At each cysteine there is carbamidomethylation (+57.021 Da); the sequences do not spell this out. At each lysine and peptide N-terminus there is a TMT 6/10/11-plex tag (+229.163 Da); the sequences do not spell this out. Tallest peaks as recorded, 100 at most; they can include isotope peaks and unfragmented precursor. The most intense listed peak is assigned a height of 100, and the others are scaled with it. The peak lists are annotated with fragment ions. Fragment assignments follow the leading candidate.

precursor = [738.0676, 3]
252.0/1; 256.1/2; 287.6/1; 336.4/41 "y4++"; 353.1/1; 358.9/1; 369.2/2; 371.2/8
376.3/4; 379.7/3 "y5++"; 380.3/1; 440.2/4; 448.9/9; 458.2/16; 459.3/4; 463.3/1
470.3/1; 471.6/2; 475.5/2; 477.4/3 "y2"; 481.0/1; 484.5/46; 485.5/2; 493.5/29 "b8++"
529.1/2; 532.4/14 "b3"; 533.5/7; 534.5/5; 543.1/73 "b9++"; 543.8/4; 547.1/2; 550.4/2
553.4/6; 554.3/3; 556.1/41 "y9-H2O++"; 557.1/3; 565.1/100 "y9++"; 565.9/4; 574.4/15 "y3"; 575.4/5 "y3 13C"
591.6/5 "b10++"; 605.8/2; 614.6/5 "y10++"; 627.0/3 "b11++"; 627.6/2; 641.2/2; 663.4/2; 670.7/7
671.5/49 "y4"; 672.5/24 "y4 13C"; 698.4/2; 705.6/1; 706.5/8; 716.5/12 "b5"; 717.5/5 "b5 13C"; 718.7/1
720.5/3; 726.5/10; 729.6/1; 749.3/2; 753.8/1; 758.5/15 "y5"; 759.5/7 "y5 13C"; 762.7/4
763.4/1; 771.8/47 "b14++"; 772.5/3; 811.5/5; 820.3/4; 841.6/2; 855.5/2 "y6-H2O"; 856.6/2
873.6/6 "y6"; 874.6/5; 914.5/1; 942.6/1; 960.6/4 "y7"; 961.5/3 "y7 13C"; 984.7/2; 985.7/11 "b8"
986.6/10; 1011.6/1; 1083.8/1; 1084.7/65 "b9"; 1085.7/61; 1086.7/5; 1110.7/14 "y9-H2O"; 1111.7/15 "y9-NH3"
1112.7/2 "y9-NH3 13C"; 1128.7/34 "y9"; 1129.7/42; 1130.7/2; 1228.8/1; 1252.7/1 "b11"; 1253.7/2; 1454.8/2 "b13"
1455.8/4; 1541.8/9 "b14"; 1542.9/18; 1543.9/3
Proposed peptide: SSQPSPTAVPASDSPPTK - high, 99%
Molecular formula: C90[13C]8H160N22[15N]2O33 | Precursor error: +0.9 ppm | Protein: MAP7 domain-containing protein 1 (MAP7D1, Q3KQU3) | Position in protein: 112-129 | Organism: Homo sapiens | Stretches of unproven order: S1-Q3, P4-S5, P6-A8, T17-K18

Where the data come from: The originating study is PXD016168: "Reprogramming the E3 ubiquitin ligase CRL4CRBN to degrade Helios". The biological source of the sample is Homo sapiens. Sample conditions: run type: fraction series; strain: Jurkat; material: cells; health: T-cell acute lymphoblastic leukemia cell line; time: 4 hours; tmt channels: vehicle (DMSO) x3, ALV1 1 µM, ALV2 1 µM; fraction: 21. Digestion protease: trypsin. Note that the data were acquired on Orbitrap Fusion Lumos with CID fragmentation. Fragment m/z values are accurate only to about 0.5.